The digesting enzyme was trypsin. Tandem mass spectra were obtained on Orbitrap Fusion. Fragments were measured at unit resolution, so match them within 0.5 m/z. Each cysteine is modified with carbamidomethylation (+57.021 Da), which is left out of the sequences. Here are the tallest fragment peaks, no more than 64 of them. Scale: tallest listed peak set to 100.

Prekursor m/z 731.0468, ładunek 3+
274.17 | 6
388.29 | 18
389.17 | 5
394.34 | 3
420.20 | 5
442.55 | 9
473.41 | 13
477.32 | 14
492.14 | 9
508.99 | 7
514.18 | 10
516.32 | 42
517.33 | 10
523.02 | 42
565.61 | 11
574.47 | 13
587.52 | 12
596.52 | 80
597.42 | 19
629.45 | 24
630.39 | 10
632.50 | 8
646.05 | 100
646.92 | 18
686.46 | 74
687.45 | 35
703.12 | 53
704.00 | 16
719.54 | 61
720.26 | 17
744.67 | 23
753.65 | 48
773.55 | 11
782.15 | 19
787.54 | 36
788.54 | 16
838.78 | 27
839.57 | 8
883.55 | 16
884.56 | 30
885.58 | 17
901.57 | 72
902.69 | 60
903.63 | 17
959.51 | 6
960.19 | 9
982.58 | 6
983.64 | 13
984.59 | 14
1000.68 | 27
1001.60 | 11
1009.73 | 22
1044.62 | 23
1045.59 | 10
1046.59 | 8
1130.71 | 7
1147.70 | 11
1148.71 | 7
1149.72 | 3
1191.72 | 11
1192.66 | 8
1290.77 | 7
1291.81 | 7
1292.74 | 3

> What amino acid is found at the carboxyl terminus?
R = arginine.

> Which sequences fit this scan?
{"ELEHLHDAVFVNTGLQNVR": 0.99}

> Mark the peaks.
274.17,y2
388.29,y3
389.17,y3 13C
394.34,y7^2
473.41,b8^2
516.32,y4
517.33,y4 13C
523.02,b9^2
565.61,y10-18^2
574.47,y10^2
587.52,b10-18^2
596.52,b10^2
629.45,y5
630.39,y5 13C
646.05,b11^2
686.46,y6
687.45,y6 13C
703.12,b12^2
744.67,b13-18^2
753.65,b13^2
782.15,b14^2
787.54,y7
788.54,y7 13C
838.78,b15^2
883.55,y8-18
884.56,y8-17
885.58,y8-17 13C
901.57,y8
959.51,b17^2
982.58,y9-18
983.64,y9-17
1000.68,y9
1001.60,y9 13C
1044.62,b9
1045.59,b9 13C
1130.71,y10-17
1147.70,y10
1148.71,y10 13C
1191.72,b10
1192.66,b10 13C
1290.77,b11
1291.81,b11 13C

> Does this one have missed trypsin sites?
Zero missed sites.